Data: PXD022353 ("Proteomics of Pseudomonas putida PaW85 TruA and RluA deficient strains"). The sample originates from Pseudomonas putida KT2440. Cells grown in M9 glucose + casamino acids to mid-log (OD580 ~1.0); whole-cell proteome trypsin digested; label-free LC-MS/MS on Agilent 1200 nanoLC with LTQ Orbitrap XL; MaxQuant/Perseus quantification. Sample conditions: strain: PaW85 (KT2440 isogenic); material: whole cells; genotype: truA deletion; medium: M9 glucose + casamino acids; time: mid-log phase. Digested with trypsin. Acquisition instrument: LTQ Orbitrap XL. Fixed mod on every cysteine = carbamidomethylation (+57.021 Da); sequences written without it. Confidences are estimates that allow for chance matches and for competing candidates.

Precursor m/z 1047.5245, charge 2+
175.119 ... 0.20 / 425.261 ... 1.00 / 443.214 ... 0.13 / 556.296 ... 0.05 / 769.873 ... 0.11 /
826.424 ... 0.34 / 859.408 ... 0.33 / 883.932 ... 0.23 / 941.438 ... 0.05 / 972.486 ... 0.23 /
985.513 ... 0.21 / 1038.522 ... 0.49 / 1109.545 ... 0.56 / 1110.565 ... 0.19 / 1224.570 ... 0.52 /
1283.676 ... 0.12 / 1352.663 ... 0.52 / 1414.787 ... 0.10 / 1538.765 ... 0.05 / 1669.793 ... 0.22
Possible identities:
1) VLDDLWKDHLSTMDHLR (50%)
2) VIDDLWKDHLSTMDHLR (50%)
Mass alone cannot separate the I and L versions.
Observed mass: 2093.034 Da
Peak assignments, assuming the first: 175.12 y1 +R; 425.26 y3 +HL; 859.41 y7; 972.49 y8 +L; 1109.55 y9 +H; 1224.57 y10 +D; 1352.66 y11 +K; 1538.77 y12 +W; 769.87 y12(2+); 826.42 y13(2+) +L; 883.93 y14(2+) +D; 941.44 y15(2+) +D; 443.21 b4; 556.30 b5 +L; 985.51 b8 +WKD; 1669.79 b14; 1038.52 parent-H2O(2+)